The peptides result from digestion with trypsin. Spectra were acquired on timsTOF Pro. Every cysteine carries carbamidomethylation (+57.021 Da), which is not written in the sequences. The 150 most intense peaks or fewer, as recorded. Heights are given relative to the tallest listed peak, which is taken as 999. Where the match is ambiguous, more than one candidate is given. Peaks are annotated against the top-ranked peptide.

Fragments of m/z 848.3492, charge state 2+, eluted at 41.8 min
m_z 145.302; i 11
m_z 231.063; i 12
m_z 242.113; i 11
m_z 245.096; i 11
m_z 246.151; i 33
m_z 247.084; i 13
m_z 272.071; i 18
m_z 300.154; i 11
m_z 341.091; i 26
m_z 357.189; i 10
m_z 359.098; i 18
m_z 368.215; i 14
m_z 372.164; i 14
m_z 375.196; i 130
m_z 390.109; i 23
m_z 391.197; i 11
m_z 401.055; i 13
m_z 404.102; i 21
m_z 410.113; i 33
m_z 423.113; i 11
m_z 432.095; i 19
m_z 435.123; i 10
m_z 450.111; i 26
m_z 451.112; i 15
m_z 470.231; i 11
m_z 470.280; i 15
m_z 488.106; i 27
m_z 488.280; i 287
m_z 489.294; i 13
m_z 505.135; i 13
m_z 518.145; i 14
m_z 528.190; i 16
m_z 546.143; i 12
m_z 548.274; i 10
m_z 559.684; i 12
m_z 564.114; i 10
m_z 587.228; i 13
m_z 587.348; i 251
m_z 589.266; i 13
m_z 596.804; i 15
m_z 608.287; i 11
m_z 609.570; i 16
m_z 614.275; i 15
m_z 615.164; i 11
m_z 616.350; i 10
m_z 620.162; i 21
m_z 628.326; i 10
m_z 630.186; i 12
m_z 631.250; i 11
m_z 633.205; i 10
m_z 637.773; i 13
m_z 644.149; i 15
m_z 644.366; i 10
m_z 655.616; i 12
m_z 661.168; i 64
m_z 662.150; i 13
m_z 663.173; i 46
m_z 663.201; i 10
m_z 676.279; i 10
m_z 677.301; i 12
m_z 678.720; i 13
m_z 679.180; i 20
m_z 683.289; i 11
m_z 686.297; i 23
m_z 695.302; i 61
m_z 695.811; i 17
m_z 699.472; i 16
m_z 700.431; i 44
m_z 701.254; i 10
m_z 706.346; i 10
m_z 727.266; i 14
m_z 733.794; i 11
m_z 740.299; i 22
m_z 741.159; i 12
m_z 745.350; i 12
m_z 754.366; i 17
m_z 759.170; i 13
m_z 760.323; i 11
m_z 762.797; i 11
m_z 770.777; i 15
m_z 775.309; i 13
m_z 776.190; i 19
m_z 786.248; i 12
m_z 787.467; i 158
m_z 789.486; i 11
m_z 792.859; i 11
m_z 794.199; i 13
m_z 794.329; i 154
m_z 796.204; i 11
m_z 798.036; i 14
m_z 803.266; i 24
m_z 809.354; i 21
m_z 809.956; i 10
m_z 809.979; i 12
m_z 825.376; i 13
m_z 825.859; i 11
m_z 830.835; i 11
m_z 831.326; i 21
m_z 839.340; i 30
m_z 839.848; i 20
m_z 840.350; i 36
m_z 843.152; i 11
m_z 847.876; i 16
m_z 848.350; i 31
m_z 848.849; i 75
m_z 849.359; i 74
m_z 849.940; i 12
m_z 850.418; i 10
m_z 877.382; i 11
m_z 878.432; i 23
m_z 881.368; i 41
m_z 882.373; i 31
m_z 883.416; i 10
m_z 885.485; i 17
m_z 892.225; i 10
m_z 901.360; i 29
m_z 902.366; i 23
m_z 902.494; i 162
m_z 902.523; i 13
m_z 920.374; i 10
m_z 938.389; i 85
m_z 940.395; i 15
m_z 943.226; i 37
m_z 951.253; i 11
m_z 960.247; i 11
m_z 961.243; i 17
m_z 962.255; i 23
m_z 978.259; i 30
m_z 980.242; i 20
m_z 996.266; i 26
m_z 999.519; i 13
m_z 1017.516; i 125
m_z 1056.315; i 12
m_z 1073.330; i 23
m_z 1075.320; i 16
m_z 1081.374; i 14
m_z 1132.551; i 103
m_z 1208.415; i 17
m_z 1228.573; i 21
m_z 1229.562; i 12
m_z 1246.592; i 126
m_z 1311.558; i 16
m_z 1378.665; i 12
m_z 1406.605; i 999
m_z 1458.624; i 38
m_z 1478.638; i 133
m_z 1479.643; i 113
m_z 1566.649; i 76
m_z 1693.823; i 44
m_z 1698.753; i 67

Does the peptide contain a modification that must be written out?
No modification to report.

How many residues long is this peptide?
Length: 14 residues.

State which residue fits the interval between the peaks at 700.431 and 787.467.
A gap of 87.036 fits serine (S), residue mass 87.032.

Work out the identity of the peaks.
y2 246.151, y3 375.196, y4 488.280, y5 587.348, y6 700.431, y7 787.467, y8 902.494, y9 1017.516, y10 1132.551, y11 1246.592, y12 1406.605, y13 1566.649, b3 450.111, b5 679.180, b6 794.199, b8 996.266, b10 1208.415, y3-H2O 357.189, y9-H2O 999.519, y11-H2O 1228.573, y12-NH3²⁺ 695.302, y13-NH3²⁺ 775.309, b2-H2O 272.071, b3-H2O 432.095, b4-H2O 546.143, b5-H2O 661.168, b5-NH3 662.150, b6-H2O 776.190, b8-H2O 978.259, parent-H2O²⁺ 839.340, parent²⁺ 848.350, internal-CND 390.109, internal-CNDD 505.135, b3+i 451.112, parent-H2O²⁺+i 839.848, parent-H2O²⁺+2i 840.350

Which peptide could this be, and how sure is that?
ECCNDDDSLVLEAR
Conf.: confident
Other contenders: n/a

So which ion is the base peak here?
The signal at m/z 1406.605 corresponds to y12, namely the last 12 residues (CNDDDSLVLEAR), charge 1+.